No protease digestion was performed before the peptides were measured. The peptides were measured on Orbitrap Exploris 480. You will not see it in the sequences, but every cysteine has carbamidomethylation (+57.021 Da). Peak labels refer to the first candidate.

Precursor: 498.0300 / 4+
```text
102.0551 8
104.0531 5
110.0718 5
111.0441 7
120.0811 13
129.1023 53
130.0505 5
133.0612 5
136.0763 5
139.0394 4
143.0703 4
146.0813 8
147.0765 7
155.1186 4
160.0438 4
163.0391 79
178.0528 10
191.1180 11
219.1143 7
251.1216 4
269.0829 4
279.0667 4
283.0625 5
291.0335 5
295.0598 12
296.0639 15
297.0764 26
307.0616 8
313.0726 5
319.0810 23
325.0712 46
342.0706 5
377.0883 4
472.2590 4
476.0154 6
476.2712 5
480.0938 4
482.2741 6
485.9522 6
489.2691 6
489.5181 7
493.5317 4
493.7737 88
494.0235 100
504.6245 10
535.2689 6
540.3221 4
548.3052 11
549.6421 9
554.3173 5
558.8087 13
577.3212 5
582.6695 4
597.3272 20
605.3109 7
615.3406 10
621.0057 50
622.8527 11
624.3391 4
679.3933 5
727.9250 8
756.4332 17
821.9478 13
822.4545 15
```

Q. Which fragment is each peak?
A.
- y2 +GA, 147.0765
- y11++, 622.8527
- y12++ +L, 679.3933
- y13++ +P, 727.9250
- y14++ +G, 756.4332
- y14+++, 504.6245
- y15++ +M, 821.9478
- y15+++, 548.3052
- y16+++ +F, 597.3272
- y17+++ +A, 621.0057
- b5, 535.2689
- b10++, 558.8087
- precursor-H2O++++, 493.5317
- precursor-NH3++++, 493.7737
- imm E, 102.0551
- imm M, 104.0531
- imm F, 120.0811
- precursor-NH3++++ isotope, 494.0235
- y15++ isotope, 822.4545

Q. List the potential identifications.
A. KAFMGPLKKDRIAKEEGA, almost certain

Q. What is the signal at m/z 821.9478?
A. m/z 821.9478 = y15++; the last 15 residues (MGPLKKDRIAKEEGA), charge 2+.

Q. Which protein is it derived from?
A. Large ribosomal subunit protein uL3 (RPL3, P39023), residues 386 to 403.